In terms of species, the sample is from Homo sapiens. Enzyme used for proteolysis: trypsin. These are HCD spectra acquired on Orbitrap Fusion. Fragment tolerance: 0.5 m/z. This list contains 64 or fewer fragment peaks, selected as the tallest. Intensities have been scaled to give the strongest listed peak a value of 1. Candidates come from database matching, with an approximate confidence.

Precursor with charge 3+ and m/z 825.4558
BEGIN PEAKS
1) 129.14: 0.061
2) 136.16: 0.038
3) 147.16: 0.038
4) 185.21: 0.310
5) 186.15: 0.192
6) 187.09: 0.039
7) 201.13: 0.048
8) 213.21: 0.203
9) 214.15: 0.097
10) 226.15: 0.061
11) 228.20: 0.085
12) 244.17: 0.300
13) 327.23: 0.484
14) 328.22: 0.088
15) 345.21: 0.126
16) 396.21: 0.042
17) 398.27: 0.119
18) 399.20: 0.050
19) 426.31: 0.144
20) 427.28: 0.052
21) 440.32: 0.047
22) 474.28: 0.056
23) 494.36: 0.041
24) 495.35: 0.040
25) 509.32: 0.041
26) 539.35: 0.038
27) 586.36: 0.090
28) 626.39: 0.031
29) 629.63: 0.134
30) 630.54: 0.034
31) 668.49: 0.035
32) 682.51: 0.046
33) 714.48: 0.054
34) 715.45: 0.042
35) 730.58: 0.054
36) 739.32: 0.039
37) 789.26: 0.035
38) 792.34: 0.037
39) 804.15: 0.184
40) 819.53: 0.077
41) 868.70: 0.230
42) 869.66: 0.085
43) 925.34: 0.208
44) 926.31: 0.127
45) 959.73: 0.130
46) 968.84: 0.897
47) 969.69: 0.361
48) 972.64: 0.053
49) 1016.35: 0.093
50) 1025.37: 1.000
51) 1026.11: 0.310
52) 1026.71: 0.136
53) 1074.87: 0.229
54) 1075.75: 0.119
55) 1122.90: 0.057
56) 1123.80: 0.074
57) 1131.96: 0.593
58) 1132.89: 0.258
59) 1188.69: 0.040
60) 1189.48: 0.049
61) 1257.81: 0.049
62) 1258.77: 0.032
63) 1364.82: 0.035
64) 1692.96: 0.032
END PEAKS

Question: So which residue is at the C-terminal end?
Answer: K (lysine).

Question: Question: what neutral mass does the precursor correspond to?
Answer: 2473.346 Da, calculated as (m/z − 1.00728) × 3.

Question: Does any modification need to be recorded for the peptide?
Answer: No, there is none to report.

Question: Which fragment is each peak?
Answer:
y18^2	1025.37
y17^2	968.84
y20^2	1131.96
b3	327.23
a2	185.21
y2	244.17
y15^2	868.70
y19^2	1074.87
y16^2	925.34
b2	213.21
y14^2	804.15
b4	426.31
y11^2	629.63
y17-H2O^2	959.73
y3	345.21
a4	398.27
y18-H2O^2	1016.35
prec-H2O^3	819.53
y1-H2O	129.14
y2-H2O	226.15
y4	474.28
y13^2	730.58
b4 isotope	427.28
y11	1257.81
b5	539.35
y1	147.16
y6-H2O	668.49
y11 isotope	1258.77
b6	626.39

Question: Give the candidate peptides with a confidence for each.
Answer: VLNVISLEFSDTRLSNLVETPK
Probability correct: 0.99

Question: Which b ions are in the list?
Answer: b2, b3, b4, b5 and b6.

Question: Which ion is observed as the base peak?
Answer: m/z 1025.37 represents y18^2, namely the last 18 residues (ISLEFSDTRLSNLVETPK), charge 2+.

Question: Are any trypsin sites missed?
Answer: The count is 1, after R13.